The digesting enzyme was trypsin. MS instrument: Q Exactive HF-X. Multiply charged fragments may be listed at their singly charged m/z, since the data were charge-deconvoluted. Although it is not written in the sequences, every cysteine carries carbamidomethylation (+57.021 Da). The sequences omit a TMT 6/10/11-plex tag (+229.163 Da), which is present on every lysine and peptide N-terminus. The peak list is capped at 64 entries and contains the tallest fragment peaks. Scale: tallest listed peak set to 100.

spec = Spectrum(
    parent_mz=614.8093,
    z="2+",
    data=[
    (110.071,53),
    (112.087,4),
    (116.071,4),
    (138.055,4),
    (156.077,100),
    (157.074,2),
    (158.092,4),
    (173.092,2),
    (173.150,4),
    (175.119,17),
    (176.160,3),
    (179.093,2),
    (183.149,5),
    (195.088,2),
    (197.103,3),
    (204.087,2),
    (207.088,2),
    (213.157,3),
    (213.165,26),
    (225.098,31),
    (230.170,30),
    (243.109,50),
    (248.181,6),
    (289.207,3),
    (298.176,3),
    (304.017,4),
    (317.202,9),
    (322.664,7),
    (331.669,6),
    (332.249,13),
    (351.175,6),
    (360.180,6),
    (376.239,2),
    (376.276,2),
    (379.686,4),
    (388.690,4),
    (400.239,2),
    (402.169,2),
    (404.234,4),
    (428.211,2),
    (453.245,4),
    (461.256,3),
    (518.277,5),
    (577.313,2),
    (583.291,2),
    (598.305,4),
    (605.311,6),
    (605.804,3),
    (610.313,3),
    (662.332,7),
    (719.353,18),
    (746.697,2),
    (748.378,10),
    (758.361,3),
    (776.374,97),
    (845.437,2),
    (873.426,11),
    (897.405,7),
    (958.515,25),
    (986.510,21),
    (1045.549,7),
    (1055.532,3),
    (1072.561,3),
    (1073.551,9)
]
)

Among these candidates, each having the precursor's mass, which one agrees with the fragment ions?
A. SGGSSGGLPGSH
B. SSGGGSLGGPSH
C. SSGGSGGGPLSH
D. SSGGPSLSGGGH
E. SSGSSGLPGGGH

C = SSGGSGGGPLSH. b and y ion matches: 9 for A, 9 for B, 14 for C, 6 for D and 5 for E.

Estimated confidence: high, 99%
Annotated peaks:
immonium H	110.071
y1	156.077
y2-18	225.098
cleaved tag	230.170
y2	243.109
a1	289.207
PLS internal	298.176
b1	317.202
a2	376.239
b2	404.234
y4	453.245
b3	461.256
b4	518.277
a5	577.313
b5	605.311
prec-18^2+	605.804
b6	662.332
b7	719.353
a8	748.378
b8-18	758.361
b8	776.374
a9	845.437
b9	873.426
a10	958.515
b10	986.510
a11	1045.549
b11-18	1055.532
b11	1073.551